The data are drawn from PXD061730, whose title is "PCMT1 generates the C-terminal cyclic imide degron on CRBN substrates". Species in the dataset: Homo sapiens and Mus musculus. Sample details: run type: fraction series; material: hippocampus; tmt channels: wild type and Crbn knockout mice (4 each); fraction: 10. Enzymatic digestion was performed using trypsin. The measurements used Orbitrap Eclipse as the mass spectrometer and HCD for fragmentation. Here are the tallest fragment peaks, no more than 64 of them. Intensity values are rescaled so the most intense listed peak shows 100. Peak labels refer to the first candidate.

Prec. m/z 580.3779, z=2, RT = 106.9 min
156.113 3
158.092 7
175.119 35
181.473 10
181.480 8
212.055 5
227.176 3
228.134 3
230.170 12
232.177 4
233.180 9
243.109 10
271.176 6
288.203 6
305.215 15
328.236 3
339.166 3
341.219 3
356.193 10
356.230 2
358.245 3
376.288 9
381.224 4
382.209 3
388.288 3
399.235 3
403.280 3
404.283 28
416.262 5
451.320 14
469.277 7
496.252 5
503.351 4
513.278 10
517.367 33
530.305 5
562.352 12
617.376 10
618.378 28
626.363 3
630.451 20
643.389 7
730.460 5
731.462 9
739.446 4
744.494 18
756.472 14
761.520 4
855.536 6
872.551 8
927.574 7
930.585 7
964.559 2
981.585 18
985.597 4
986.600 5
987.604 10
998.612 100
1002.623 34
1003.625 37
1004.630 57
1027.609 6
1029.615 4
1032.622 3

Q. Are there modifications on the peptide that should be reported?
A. The answer is yes: a TMTpro tag on the N-terminus.

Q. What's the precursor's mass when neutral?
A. From (m/z − 1.00728) × 2 we get 1158.741 Da.

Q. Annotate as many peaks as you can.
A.
mz,ion
158.092,y1-NH3
175.119,y1
271.176,y2-NH3
288.203,y2
305.215,intact tag
341.219,internal-LLN
356.193,internal-LNQ
376.288,a1
399.235,y3-NH3
404.283,b1
416.262,y3
469.277,internal-LLNQ
513.278,y4-NH3
517.367,b2
530.305,y4
626.363,y5-NH3
630.451,b3
643.389,y5
739.446,y6-NH3
744.494,b4
756.472,y6
872.551,b5

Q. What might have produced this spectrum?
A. [+304.2071]-VLLNQLR - 0.99